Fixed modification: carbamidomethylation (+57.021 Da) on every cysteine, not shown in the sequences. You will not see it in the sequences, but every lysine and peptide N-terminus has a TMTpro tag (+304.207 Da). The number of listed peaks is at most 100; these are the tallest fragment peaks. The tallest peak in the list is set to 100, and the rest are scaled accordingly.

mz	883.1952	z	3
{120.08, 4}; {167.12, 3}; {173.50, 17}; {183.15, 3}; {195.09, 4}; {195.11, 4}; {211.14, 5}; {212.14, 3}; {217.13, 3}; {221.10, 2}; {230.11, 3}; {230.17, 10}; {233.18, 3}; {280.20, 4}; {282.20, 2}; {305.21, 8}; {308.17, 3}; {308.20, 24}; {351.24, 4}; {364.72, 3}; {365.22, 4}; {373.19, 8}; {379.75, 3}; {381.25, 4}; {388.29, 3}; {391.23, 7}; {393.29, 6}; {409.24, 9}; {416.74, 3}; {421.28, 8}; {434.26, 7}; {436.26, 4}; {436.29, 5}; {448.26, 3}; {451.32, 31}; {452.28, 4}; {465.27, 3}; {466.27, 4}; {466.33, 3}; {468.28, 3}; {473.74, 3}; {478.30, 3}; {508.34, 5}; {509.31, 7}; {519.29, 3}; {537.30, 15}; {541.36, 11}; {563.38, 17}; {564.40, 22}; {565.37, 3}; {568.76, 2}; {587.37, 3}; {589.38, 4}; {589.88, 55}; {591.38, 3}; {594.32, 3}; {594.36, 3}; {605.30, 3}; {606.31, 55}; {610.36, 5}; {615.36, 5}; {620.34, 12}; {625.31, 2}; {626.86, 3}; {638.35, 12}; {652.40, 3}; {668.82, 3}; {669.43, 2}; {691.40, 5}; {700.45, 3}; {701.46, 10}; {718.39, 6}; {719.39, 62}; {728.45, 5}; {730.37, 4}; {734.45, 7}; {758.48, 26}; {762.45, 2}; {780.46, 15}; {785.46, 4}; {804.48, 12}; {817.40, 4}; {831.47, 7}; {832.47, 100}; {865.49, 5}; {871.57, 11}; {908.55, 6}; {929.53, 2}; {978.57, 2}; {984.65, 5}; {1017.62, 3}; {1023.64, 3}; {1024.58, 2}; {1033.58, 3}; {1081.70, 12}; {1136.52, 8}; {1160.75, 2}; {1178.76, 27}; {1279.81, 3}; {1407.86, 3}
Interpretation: EGDIIPPLTGATPPLIGHLK, secure
Modifications: only the fixed ones | Calculated mass: 2646.5606 Da | Matched intensity: 67% | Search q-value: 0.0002 | From protein: TP53-binding protein 1 (Tp53bp1, F1M842) | Protein positions: 910-929 | Taxon: Rattus norvegicus
Peak identities: b5 832.47; b4 719.39; b3 606.31; y8(2+) 589.88; y1 451.32; y8 1178.76; y4 758.48; internal-IPP 308.20; y2 564.40; internal-PPLTGA 537.30; y7 1081.70; a5 804.48; y7(2+) 541.36; y5 871.57; y3 701.46; internal-PPLT 409.24; cleaved tag 305.21; internal-IIPP 421.28; b1 434.26; y15(2+) 908.55; y6 984.65; internal-IP 211.14; y5(2+) 436.29; a4 691.40; internal-PPLIGH 615.36; internal-PPLTG 466.27; internal-PP 195.11; internal-GH 195.09; y3(2+) 351.24; internal-PLIG 381.25; y4(2+) 379.75; y11 1407.86; internal-IP-CO 183.15; internal-TGA 230.11; internal-PPLIG 478.30; y9 1279.81; internal-IGH 308.17; b18-H2O(2+) 1033.58; internal-PP-CO 167.12; b6 929.53

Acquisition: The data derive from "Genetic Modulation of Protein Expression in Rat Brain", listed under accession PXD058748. Derived from Rattus norvegicus. Conditions of this sample: material: whole brain. Cleaved with trypsin. Instrument used: Orbitrap Fusion. Fragmentation used: HCD.